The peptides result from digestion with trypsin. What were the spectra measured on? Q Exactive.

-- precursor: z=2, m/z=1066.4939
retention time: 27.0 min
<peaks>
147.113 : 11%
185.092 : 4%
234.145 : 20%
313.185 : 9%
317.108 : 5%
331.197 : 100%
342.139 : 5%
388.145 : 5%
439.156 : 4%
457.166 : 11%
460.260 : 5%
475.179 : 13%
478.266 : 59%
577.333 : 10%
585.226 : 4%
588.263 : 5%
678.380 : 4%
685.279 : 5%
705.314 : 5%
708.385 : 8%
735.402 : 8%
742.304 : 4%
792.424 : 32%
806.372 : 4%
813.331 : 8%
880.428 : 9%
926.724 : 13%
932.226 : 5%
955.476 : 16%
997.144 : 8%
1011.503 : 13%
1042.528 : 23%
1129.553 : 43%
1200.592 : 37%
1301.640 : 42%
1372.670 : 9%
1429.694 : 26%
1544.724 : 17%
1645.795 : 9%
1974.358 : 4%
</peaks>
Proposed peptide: LDSGGGTN(+0.98)GATASSYGGTVFPSK (prob. 99%)
PTMs: deamidation on N8
Mass error: +1.3 ppm
Share of listed intensity explained: 78%
Order taken from the database: L1-T7, S14-Y15
Marked peaks: 147.113 [y1] | 185.092 [PS internal] | 234.145 [y2] | 313.185 [y3-H2O] | 317.108 [DSGG internal] | 331.197 [y3] | 460.260 [y4-H2O] | 478.266 [y4] | 577.333 [y5] | 588.263 [b7] | 678.380 [y6] | 685.279 [b8-H2O] | 735.402 [y7] | 742.304 [b9-H2O] | 792.424 [y8] | 813.331 [b10-H2O] | 1042.528 [y10] | 1129.553 [y11] | 1200.592 [y12] | 1301.640 [y13] | 1372.670 [y14] | 1429.694 [y15] | 1544.724 [y16]